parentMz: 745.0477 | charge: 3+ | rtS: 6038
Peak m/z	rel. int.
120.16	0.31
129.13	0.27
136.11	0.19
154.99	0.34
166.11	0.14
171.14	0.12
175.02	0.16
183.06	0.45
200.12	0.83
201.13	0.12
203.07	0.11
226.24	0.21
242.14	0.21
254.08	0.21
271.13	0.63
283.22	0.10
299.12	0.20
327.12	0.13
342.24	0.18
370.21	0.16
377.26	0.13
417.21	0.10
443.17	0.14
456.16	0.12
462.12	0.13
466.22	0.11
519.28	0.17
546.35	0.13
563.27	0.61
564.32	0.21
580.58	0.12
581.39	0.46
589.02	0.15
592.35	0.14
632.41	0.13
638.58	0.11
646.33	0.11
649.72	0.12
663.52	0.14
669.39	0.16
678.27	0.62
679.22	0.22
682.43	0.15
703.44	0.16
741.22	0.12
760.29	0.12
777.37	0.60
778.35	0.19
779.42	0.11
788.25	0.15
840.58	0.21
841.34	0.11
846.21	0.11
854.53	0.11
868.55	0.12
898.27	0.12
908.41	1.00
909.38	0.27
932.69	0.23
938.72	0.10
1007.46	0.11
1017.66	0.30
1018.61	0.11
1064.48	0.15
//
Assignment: AQAVALKDAFGPGVMVDWAMR
Confidence in the match: 0.99
Formula: C100H157N27O27S2
Monoisotopic mass: 2232.1184 Da
Bonds covered: 15 of 20
Protein match: Ferrochelatase (hemH, A0A7Y7QYL9)
Residues: 90-110
Measured neutral mass: 2232.121 Da
Residues the ladder does not order: A1-Q2, A5-L6, D8-A9, F10-G11, A19-M20
Peak annotations: y1 at 175.02 | y3 at 377.26 | y4 at 563.27 | y5 at 678.27 | y6 at 777.37 | y7 at 908.41 | y8 at 1007.46 | y9 at 1064.48 | y10++ at 581.39 | y15++ at 840.58 | y17++ at 932.69 | y19++ at 1017.66 | b2 at 200.12 | b3 at 271.13 | b4 at 370.21 | b7 at 682.43 | b9 at 868.55 | b14++ at 663.52 | b2-NH3 at 183.06 | b3-NH3 at 254.08 | imm F at 120.16 | y4 isotope at 564.32 | y5 isotope at 679.22 | y7 isotope at 909.38

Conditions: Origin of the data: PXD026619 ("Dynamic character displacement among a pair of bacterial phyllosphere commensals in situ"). The study covers Rhizobium sp. Leaf68 and Sphingomonas sp. Leaf257. The digest was prepared with trypsin. Mass spectrometer: Orbitrap Fusion. Fragmentation method: HCD. Fragments were measured at unit resolution, so match them within 0.5 m/z.